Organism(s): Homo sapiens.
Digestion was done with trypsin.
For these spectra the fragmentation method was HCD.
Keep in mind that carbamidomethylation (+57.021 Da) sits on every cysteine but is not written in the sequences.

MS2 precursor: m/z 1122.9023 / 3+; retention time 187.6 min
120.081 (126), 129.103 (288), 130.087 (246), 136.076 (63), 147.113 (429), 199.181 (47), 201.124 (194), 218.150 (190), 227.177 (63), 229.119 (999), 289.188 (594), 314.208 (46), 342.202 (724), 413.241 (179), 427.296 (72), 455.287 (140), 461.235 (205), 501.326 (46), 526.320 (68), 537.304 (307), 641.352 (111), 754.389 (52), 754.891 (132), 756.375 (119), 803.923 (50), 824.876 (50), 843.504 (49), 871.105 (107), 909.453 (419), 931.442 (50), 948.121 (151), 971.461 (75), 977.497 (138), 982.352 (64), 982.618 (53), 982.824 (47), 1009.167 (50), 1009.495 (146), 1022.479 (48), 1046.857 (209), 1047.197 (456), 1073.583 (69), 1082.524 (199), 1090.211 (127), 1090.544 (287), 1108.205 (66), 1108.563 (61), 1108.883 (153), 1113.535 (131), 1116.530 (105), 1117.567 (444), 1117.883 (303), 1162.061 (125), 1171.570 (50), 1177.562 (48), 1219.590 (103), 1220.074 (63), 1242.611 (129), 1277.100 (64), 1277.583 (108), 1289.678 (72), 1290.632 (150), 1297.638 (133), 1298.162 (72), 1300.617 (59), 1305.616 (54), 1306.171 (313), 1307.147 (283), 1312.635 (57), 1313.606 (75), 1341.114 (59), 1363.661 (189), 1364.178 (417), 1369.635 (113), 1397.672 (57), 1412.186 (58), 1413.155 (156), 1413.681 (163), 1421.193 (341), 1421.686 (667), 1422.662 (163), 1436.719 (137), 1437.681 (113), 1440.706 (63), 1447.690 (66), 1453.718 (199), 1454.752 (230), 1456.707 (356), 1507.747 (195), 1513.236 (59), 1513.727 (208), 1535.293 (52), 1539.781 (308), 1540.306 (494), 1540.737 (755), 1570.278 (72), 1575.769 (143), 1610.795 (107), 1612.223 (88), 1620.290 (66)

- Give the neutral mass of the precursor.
  (m/z − 1.00728) × 3 = 3365.685 Da.

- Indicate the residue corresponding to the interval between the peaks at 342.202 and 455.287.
  A gap of 113.085 fits leucine or isoleucine (L/I), residue mass 113.084.

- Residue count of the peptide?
  The peptide has 31 residues.

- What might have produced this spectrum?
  {"VEIIAN[Deamidated]DQGNRTTPSYVAFTDTERLIGDAAK": "98%"}

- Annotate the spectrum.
  120.081 → imm F
129.103 → y1-H2O+
130.087 → y1-NH3+
136.076 → imm Y
147.113 → y1+
199.181 → int(II-CO)
201.124 → a2+
218.150 → y2+
227.177 → int(II)
229.119 → b2+
289.188 → y3+
314.208 → a3+
342.202 → b3+
413.241 → int(IIAN[Deamidated])
455.287 → b4+
461.235 → y5+
526.320 → b5+
537.304 → y10++
641.352 → b6+
754.389 → y14++
756.375 → b7+
803.923 → y15++
843.504 → y8+
977.497 → y18++
1009.167 → y28+++
1009.495 → y28+++ iso1
1046.857 → y29+++
1047.197 → y29+++ iso1
1073.583 → y10+
1289.678 → y12+
1297.638 → y24-NH3++
1306.171 → y24++
1312.635 → b12+
1363.661 → y25++
1412.186 → y26-H2O++
1413.681 → b13+
1421.193 → y26++
1421.686 → y26++ iso1
1436.719 → y13+
1447.690 → y27-H2O++
1453.718 → b26++
1456.707 → y27++
1507.747 → y14+
1513.236 → y28++
1513.727 → y28++ iso1
1539.781 → b28++
1610.795 → b30++